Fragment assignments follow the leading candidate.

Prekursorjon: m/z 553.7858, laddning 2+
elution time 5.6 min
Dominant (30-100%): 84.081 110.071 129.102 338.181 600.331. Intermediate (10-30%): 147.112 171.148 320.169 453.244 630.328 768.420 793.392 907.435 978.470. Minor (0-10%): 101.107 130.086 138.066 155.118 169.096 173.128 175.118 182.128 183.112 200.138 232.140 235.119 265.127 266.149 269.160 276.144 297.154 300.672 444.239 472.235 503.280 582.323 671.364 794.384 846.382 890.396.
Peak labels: 175.118 = y1, 232.140 = y2, 630.328 = y6, 793.392 = y7, 907.435 = y8, 978.470 = y9, 200.138 = b2, 182.128 = b2-H2O, 183.112 = b2-NH3, 297.154 = b3-NH3, 101.107 = a1, 84.081 = imm(K-NH3)
Matches:
- KANYGQNVGR (confident)
Formula: C46H75N17O15 | Theoretical neutral mass: 1105.5629 Da | Explained intensity: 34% | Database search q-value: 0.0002 | Protein match: Sulfatase-modifying factor enzyme-like domain-containing protein (NITMOv2_0132, A0A0K2G7I8) | Organism: Nitrospira moscoviensis | Precursor neutral mass: 1105.557 Da | Residues the ladder does not order: G5-V8
Another precursor seems to contribute: TVHPAPPASTK (2+, m/z 553.30): 147.112 = y1, 338.181 = b3, 503.280 = y5, 600.331 = y6, 768.420 = y8

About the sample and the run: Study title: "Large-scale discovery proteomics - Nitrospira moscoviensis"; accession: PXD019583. Sampled organism(s): Nitrospira moscoviensis. The sample: run type: fraction series; strain: M-1; genome: NZ_CP011801.1; material: cells; medium: NOB mineral salts medium with nitrite; setting: membrane bioreactor, steady state; extract: soluble protein fraction, high pH reversed-phase fractionated; fraction: high pH fraction 3. Protease: trypsin. The mass spectrometer was Q Exactive.